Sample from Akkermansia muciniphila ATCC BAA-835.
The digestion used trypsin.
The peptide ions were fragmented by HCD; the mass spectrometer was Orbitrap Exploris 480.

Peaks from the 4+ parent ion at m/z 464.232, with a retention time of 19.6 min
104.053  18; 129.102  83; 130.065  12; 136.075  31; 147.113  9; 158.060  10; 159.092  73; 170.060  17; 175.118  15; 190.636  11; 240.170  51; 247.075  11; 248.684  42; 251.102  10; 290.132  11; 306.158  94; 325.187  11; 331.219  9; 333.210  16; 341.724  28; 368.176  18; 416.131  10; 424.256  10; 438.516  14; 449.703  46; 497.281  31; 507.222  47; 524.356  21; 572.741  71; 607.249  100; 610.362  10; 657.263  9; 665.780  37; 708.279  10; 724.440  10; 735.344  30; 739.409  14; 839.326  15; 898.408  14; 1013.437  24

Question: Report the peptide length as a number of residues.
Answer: It contains 15 residues.

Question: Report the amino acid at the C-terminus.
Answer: Residue: arginine (R).

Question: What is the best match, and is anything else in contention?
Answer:
1) KKAPVWMDYKGEDMR (firm)

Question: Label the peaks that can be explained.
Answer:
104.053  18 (imm M); 129.102  83 (b2(2+)); 130.065  12 (unknown); 136.075  31 (imm Y); 147.113  9 (unknown); 158.060  10 (unknown); 159.092  73 (imm W); 170.060  17 (unknown); 175.118  15 (y1); 190.636  11 (unknown); 240.170  51 (b2-17); 247.075  11 (int. MD); 248.684  42 (unknown); 251.102  10 (unknown); 290.132  11 (unknown); 306.158  94 (y2); 325.187  11 (unknown); 331.219  9 (unknown); 333.210  16 (unknown); 341.724  28 (unknown); 368.176  18 (y6(2+)); 416.131  10 (unknown); 424.256  10 (unknown); 438.516  14 (unknown); 449.703  46 (y7(2+)); 497.281  31 (unknown); 507.222  47 (y8(2+)); 524.356  21 (b5); 572.741  71 (y9(2+)); 607.249  100 (y5); 610.362  10 (unknown); 657.263  9 (y10-17(2+)); 665.780  37 (y10(2+)); 708.279  10 (unknown); 724.440  10 (unknown); 735.344  30 (y6); 739.409  14 (unknown); 839.326  15 (unknown); 898.408  14 (y7); 1013.437  24 (y8)

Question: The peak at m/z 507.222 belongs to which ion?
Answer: The annotation at m/z 507.222 is y8(2+), which stands for the last 8 residues (DYKGEDMR), charge 2+.

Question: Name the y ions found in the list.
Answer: y1, y2, y5, y6, y7, y8, y9 and y10.